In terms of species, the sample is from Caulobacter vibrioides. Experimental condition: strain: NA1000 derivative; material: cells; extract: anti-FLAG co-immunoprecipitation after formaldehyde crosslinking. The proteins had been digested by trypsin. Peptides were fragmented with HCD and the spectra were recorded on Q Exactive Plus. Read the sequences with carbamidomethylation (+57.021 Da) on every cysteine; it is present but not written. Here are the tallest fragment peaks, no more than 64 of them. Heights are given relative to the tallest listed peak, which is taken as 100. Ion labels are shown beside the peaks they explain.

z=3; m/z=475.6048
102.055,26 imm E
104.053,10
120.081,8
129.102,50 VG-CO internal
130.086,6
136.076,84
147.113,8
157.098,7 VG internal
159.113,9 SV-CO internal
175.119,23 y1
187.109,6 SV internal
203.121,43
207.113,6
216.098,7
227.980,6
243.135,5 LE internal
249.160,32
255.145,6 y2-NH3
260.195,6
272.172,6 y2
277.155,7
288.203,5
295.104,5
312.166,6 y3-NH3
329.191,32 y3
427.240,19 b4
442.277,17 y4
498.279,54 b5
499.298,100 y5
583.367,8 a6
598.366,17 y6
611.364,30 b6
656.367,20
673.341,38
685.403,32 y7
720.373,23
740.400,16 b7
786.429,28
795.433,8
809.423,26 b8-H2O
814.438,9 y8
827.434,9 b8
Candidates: {"RAQAALESVGLGPR": "99%"}
PTMs: none; Formula: C60H105N21O19; Share of listed intensity explained: 59%; Backbone bonds with an ion: 10 of 13; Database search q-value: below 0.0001; Source protein: ABC transporter ATP-binding protein (CCNA_02173, A0A0H3C9Q6); Location: 134-147; Observed mass: 1423.793 Da; Stretches of unproven order: R1-A4